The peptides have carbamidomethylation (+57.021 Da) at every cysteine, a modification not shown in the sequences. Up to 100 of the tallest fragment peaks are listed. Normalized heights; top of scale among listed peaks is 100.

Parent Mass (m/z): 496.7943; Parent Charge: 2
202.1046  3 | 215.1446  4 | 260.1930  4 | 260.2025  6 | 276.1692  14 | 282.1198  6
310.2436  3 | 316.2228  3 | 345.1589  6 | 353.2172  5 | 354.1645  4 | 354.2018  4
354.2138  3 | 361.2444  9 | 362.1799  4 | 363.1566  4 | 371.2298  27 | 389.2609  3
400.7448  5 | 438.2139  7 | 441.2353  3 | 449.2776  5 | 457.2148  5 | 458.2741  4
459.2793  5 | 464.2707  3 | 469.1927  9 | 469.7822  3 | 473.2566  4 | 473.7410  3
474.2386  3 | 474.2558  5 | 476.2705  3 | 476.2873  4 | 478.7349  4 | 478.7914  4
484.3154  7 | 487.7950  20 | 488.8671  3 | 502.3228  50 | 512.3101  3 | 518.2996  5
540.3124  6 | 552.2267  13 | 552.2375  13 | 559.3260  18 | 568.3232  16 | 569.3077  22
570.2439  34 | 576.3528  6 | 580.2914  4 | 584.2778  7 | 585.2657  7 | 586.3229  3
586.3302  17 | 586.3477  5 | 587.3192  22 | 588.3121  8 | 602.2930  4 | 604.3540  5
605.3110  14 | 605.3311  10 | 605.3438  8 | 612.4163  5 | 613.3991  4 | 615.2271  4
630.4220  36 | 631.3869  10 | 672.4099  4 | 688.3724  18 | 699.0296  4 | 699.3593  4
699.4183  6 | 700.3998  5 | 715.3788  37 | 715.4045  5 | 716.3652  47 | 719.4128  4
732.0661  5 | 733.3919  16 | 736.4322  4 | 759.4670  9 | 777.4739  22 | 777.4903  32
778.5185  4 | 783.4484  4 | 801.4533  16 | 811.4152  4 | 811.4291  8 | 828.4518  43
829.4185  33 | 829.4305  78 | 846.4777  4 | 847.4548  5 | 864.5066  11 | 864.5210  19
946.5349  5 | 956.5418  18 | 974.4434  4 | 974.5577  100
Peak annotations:
502.3228,y4
630.4220,y5
777.4903,y6
864.5210,y7
604.3540,b5
733.3919,b6
846.4777,b7
371.2298,y3-H2O
484.3154,y4-H2O
612.4163,y5-H2O
613.3991,y5-NH3
345.1589,b3-H2O
473.2566,b4-H2O
474.2386,b4-NH3
586.3302,b5-H2O
587.3192,b5-NH3
715.3788,b6-H2O
716.3652,b6-NH3
576.3528,a5
487.7950,p-H2O++
476.2873,internal-SFKL
518.2996,internal-FKLE
Putative peptide: QSFKLELK
Estimated probability: 99%
Mass error: +3.8 ppm; Explained intensity: 33%; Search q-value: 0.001; From protein: glycine dehydrogenase (aminomethyl-transferring) (gcvP, A0A3M7TGG4); Protein's organism: Chryseobacterium nematophagum; Precursor neutral mass: 991.574 Da; Residues whose order the peaks leave open: none

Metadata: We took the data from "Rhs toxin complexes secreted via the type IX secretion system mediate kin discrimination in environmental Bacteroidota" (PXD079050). The sample under study is from Chryseobacterium nematophagum. Recorded for this sample: material: culture supernatant (secreted proteins); time: overnight culture; extract: TCA precipitation. Proteolysis: trypsin. Acquired on timsTOF HT.